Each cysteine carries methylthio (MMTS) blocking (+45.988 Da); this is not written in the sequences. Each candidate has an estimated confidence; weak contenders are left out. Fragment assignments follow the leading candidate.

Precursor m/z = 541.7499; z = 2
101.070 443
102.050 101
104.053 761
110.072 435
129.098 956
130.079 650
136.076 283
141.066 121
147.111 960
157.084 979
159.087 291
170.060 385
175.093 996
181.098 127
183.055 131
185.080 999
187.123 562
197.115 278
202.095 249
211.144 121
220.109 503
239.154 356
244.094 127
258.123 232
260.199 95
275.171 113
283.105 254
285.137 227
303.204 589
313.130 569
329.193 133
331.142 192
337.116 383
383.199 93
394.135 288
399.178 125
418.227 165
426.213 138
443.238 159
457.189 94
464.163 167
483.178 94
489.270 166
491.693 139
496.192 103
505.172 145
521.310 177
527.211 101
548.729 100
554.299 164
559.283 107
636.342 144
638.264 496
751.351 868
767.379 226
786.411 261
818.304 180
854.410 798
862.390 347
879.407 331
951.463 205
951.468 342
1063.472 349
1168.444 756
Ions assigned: 104.053 (immonium M), 147.111 (y1), 260.199 (y2), 521.310 (y4), 636.342 (y5), 767.379 (y6), 854.410 (y7), 951.463 (y8)
Top candidate: MPSMDFNLK (good, 90%)
Mods: none; Molecular formula: C47H75N11O14S2; Error: -7.7 ppm; Explained intensity: 16%; Neutral mass: 1081.485 Da; Residues whose order the peaks leave open: F6-N7

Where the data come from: The sample under study is from Acipenser baerii. Enzyme used for proteolysis: trypsin. The peptides were measured on Orbitrap Exploris 480.